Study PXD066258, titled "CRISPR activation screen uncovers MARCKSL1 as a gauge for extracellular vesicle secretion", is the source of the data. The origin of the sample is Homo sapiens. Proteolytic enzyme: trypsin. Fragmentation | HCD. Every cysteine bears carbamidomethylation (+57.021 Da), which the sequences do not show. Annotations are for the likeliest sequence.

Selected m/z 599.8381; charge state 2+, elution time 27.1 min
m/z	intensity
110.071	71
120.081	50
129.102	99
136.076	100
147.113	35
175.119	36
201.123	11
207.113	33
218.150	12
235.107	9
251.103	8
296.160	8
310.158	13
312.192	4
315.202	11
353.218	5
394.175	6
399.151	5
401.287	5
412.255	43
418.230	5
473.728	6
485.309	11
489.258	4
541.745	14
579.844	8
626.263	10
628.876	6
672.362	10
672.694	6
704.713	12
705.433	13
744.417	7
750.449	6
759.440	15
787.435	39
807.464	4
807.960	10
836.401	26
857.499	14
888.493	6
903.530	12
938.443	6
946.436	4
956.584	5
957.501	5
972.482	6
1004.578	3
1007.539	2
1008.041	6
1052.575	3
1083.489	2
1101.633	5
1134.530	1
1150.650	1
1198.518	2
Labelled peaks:
* 129.102 = y1-H2O
* 147.113 = y1
* 201.123 = y2-NH3
* 218.150 = y2
* 296.160 = b3
* 315.202 = y3
* 353.218 = y7++
* 412.255 = y4
* 705.433 = y7
* 759.440 = a8
* 787.435 = b8
* 903.530 = y9
* 1004.578 = y10
* 1052.575 = b11
* 1101.633 = y11
Best match: PPTPTPPVPPAK (probable, 90%)
Mods: none
Chemical formula: C57H91N13O15
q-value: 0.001
From protein: Ras-associated and pleckstrin homology domains-containing protein 1 (RAPH1, Q70E73)
Protein positions: 803-814
Residues whose order the peaks leave open: P4-T5, P6-V8